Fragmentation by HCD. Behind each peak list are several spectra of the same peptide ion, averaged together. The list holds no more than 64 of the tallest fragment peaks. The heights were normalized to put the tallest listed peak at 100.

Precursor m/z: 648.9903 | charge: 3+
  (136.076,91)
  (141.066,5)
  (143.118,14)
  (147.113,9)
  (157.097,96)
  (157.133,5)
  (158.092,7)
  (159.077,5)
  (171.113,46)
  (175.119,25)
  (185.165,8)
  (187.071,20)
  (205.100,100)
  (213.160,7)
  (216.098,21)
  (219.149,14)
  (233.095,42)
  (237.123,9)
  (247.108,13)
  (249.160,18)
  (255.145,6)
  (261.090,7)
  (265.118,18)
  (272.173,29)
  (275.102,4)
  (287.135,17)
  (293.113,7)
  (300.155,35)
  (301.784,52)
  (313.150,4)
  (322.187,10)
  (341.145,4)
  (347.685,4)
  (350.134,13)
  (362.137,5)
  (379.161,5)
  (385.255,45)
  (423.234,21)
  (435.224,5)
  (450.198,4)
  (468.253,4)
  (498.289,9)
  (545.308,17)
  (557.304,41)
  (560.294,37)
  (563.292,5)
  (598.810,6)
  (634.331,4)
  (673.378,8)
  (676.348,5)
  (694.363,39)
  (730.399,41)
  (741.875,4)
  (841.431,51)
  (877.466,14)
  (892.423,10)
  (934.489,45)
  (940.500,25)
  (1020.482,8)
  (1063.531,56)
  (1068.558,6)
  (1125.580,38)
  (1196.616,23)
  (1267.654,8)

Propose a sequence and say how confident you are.
1. IGEYTNAAGQVFHGDIPR (99%)

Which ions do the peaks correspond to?
136.076 imm. Y; 841.431 y7; 171.113 b2; 385.255 y3; 557.304 y5; 694.363 y6; 1125.580 y10; 300.155 b3; 272.173 y2; 175.119 y1; 940.500 y8; 1196.616 y11; 216.098 int. TN; 187.071 int. GE; 265.118 int. YT; 287.135 int. TNA; 143.118 a2; 247.108 int. YT-H2O; 350.134 int. GEY; 237.123 int. YT-CO; 1267.654 y12; 158.092 y1-NH3; 293.113 int. EY; 1068.558 y9; 255.145 y2-NH3; 598.810 y11^2; 159.077 int. GE-CO; 676.348 y6-H2O; 379.161 int. YTN; 563.292 y10^2; 275.102 int. EY-H2O; 450.198 int. YTNA; 741.875 y14^2; 634.331 y12^2; 347.685 y6^2